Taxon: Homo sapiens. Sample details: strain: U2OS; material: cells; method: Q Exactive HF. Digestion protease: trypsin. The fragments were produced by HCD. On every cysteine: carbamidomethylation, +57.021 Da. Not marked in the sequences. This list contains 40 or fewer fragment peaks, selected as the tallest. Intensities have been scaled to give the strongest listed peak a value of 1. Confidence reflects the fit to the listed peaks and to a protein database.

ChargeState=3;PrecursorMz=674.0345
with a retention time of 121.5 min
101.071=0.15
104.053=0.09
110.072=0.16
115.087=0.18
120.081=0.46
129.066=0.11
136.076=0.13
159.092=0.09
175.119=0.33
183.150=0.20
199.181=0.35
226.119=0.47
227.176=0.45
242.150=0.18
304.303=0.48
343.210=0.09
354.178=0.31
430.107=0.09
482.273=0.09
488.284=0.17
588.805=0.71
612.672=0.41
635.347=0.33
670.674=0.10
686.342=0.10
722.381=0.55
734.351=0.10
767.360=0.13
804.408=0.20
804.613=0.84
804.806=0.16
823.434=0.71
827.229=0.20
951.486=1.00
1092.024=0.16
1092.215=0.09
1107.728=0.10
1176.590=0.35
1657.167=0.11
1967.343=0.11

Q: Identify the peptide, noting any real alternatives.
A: LLLQFTQPQQTSFALER
Match probability: 99%

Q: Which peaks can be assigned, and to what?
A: 951.486 = y8; 588.805 = y10 2+; 823.434 = y7; 722.381 = y6; 226.119 = int QP; 120.081 = imm(F); 227.176 = b2; 199.181 = a2; 1176.590 = y10; 175.119 = y1; 635.347 = y5; 354.178 = int QPQ; 242.150 = int LQ; 488.284 = y4; 101.071 = imm(Q)

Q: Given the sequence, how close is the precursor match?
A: A theoretical m/z of 674.0336 puts the error at +1.4 ppm.